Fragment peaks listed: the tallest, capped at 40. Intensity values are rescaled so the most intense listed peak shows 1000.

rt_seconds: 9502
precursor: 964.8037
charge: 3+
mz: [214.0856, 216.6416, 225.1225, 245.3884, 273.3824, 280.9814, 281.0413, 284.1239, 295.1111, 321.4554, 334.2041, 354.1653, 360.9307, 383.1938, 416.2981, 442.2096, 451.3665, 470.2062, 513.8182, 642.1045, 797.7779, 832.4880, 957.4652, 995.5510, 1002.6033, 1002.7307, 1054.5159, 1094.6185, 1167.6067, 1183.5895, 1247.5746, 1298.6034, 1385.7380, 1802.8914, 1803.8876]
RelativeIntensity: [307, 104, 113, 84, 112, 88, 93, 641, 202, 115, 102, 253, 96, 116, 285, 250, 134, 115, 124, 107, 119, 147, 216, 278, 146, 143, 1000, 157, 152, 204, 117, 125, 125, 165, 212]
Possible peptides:
#1 FM[Oxidation]NWDGPLLTDSGGYQVYSLTDLRK (fairly confident, 90%)
Mods: oxidation on M2
Calculated monoisotopic mass: 2891.3800 Da
Error: +3.2 ppm
Matched intensity: 25%
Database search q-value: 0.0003
Source protein: Queuine tRNA-ribosyltransferase (tgt, Q8KCL8)
Precursor neutral mass: 2891.389 Da
Peak assignments:
| m/z | ion |
|---|---|
| 416.30 | y3 |
| 832.49 | y7 |
| 995.55 | y8 |
| 1094.62 | y9 |
| 1385.74 | y11 |
| 1802.89 | y16 |
| 295.11 | b2 |
| 383.19 | internal DGPL |
| 1803.89 | y16 isotope |

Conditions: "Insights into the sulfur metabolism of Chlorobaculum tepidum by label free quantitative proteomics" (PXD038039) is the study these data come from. Sample organism: Chlorobaculum tepidum TLS. Cleavage enzyme: trypsin. The peptide ions were fragmented by HCD.